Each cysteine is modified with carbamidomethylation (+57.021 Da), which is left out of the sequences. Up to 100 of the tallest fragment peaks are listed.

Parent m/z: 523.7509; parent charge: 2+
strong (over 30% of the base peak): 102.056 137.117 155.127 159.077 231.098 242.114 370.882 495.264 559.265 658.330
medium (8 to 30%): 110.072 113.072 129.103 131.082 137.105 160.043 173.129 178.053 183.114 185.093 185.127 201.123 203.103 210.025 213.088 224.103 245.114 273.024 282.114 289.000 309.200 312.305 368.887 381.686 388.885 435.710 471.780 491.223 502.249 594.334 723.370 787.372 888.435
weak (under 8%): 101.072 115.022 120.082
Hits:
  ASTEVGEM[Oxidation]AK[Label:13C(6)15N(2)] (0.99)
PTMs: oxidation on M8 and a heavy SILAC label on K10
Molecular formula: C35[13C]6H71N9[15N]2O18S
Theoretical neutral mass: 1045.4841 Da
Precursor mass error: +3.0 ppm
Explained intensity: 53%
Cleavages seen: 6 of 9
Protein: Adenylate kinase 4, mitochondrial (AK4, P27144)
Location: 46-55
Precursor neutral mass: 1045.487 Da
Ions assigned: 155.127 = y1+; 502.249 = y4+; 559.265 = y5+; 658.330 = y6+; 787.372 = y7+; 888.435 = y8+; 159.077 = b2+; 137.117 = y1-H2O+; 309.200 = y3-CH4SO+; 495.264 = y5-CH4SO+; 594.334 = y6-CH4SO+; 435.710 = y8-H2O++; 242.114 = b3-H2O+; 131.082 = a2+; 102.056 = Imm-E

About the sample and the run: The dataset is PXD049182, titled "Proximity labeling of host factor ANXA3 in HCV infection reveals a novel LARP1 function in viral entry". Recorded for this sample: organism: Homo sapiens; hepatitis C virus; strain: Huh7.5; material: cell lysate streptavidin pull-down; extract: biotinylated proteins, streptavidin enrichment, in-gel trypsin digest. Peptides were generated by digestion with trypsin. For these measurements the instrument was Q Exactive and fragmentation was done by HCD.